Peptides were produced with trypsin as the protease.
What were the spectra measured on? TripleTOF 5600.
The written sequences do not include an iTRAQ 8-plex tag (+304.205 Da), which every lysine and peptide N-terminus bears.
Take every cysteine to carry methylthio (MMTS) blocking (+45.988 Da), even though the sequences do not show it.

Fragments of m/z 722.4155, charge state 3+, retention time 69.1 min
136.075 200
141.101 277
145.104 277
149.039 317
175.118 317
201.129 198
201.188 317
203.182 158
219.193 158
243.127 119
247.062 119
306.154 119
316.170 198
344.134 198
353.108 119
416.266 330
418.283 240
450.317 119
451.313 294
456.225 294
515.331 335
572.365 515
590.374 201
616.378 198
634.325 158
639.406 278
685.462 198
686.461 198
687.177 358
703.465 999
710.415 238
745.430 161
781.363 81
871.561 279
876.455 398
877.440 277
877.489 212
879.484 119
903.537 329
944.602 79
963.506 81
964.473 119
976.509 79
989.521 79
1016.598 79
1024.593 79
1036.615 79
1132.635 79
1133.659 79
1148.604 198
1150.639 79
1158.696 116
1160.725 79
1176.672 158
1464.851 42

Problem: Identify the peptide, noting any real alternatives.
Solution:
1) IATIPAFGTIMETVIQR (prob. 99%)

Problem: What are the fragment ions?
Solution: 175.12 (y1), 416.27 (y3), 515.33 (y4), 572.37 (b3-H2O), 590.37 (b3), 616.38 (y5), 685.46 (b4-H2O), 703.47 (b4), 745.43 (y6), 871.56 (b6), 876.46 (y7), 1158.70 (b9-H2O), 1176.67 (b9)